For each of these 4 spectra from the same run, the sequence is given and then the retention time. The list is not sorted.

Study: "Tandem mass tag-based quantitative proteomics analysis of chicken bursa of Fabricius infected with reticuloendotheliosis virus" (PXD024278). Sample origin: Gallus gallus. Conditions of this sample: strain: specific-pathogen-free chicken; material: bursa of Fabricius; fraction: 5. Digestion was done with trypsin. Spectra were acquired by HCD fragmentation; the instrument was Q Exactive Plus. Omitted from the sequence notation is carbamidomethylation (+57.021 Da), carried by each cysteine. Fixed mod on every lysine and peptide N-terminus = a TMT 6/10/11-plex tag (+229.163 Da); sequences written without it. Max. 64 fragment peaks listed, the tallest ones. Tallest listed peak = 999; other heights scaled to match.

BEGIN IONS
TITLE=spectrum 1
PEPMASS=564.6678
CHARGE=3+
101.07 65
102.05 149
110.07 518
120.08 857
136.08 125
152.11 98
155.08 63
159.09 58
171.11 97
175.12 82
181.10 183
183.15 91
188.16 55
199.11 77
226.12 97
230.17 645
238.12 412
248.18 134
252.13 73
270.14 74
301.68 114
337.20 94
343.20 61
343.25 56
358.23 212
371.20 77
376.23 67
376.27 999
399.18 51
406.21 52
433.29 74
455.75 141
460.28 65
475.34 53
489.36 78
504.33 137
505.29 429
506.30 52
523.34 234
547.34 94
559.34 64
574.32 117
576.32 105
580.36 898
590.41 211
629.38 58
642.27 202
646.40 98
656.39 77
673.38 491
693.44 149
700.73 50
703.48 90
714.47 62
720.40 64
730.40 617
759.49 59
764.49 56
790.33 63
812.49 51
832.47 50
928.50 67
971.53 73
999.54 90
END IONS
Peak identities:
- 376.27: y1 +K
- 523.34: y2 +F
- 580.36: y3 +G
- 693.44: y4 +L
- 764.49: y5 +A
- 358.23: b1 +Q
- 505.29: b2 +F
- 673.38: b4 +PA
- 730.40: b5 +G
- 928.50: b7 +PT
- 999.54: b8 +A
- 155.08: internal-GP
- 171.11: internal-LG
- 181.10: internal-PT-H2O
- 199.11: internal-PT
- 226.12: internal-PAG
- 252.13: internal-PTA-H2O
- 270.14: internal-PTA
- 101.07: imm(Q)
- 120.08: imm(F)
- 230.17: tag ion
Match: QFPAGPTALGFK [near certain, 99%]
RT (min): 28.8

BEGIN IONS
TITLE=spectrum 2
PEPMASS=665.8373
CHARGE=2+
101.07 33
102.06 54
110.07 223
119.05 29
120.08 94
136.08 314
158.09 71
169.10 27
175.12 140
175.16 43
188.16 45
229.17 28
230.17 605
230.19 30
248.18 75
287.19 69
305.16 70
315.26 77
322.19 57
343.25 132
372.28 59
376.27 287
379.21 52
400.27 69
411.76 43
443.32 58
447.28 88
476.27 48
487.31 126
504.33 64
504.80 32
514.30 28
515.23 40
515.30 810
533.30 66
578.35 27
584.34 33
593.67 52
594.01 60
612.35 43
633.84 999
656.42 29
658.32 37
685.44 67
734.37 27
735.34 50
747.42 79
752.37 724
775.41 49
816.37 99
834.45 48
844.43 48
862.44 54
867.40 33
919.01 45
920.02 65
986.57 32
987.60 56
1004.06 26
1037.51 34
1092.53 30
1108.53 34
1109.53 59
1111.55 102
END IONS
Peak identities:
- 175.12: y1 +R
- 322.19: y2 +F
- 816.37: y6
- 287.19: b1 +G
- 400.27: b2 +L
- 515.30: b3 +D
- 612.35: b4 +P
- 775.41: b5 +Y
- 862.44: b6 +S
- 158.09: y1-NH3
- 305.16: y2-NH3
- 752.37: y6-CH4SO
- 867.40: y7-CH4SO
- 844.43: b6-H2O
- 372.28: a2
- 487.31: a3
- 747.42: a5
- 834.45: a6
- 633.84: p-CH4SO(2+)
- 120.08: imm(F)
- 136.08: imm(Y)
- 230.17: tag ion
Match: GLDPYSM[+15.9949]FR [near certain, 99%]
RT (min): 21.6

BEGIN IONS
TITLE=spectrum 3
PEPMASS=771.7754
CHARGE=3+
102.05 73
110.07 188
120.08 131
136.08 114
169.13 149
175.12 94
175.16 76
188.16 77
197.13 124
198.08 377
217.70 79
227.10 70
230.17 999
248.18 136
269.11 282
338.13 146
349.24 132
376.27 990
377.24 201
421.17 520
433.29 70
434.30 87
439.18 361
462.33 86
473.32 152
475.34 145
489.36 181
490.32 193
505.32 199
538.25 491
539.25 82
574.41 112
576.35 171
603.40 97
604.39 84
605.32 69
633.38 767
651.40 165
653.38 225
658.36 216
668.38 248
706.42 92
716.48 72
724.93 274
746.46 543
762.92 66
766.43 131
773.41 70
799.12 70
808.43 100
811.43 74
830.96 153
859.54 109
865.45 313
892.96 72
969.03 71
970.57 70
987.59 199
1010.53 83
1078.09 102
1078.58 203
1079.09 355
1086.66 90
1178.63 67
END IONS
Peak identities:
- 376.27: y1 +K
- 433.29: y2 +G
- 651.40: y4 +AF
- 766.43: y5 +N[+0.9840]
- 668.38: y8(2+) +PKD
- 724.93: y9(2+) +I
- 830.96: y11(2+) +PD
- 969.03: y13(2+) +LY
- 377.24: b1 +F
- 490.32: b2 +L
- 653.38: b3 +Y
- 865.45: b5 +PD
- 349.24: a1
- 462.33: a2
- 120.08: imm(F)
- 136.08: imm(Y)
- 230.17: tag ion
Match: FLYPDIPKDN[+0.9840]AFGK [near certain, 99%]
RT (min): 29.6

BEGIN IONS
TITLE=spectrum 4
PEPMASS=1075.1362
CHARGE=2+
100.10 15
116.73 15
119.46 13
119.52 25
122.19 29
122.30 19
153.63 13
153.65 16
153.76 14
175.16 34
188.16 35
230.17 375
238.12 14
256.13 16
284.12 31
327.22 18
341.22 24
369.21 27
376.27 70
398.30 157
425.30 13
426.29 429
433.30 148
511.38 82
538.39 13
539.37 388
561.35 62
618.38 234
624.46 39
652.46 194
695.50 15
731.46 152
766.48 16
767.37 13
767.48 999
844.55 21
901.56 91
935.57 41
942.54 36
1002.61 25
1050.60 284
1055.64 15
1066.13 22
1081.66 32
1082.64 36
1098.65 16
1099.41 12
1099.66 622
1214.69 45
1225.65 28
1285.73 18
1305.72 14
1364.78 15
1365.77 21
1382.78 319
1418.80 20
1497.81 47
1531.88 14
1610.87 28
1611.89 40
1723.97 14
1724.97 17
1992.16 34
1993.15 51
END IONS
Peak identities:
- 376.27: y1 +K
- 433.30: y2 +G
- 561.35: y3 +Q
- 618.38: y4 +G
- 731.46: y5 +L
- 844.55: y6 +I
- 901.56: y7 +G
- 1002.61: y8 +T
- 1099.66: y9 +P
- 1214.69: y10 +D
- 1285.73: y11 +A
- 1382.78: y12 +P
- 1497.81: y13 +D
- 1723.97: y15 +IL
- 327.22: b1 +P
- 426.29: b2 +V
- 539.37: b3 +I
- 652.46: b4 +L
- 767.48: b5 +D
- 935.57: b7 +PA
- 1050.60: b8 +D
- 1305.72: b11 +PTG
- 1418.80: b12 +I
- 1531.88: b13 +L
- 1081.66: y9-H2O
- 1082.64: y9-NH3
- 1364.78: y12-H2O
- 398.30: a2
- 511.38: a3
- 624.46: a4
- 1066.13: p-H2O(2+)
- 238.12: internal-PTG-H2O
- 256.13: internal-PTG
- 284.12: internal-DPA
- 341.22: internal-GILG
- 369.21: internal-PTGI
- 230.17: tag ion
- 1724.97: y15 M+1
Match: PVILDPADPTGILGQGK [near certain, 99%]
RT (min): 32.3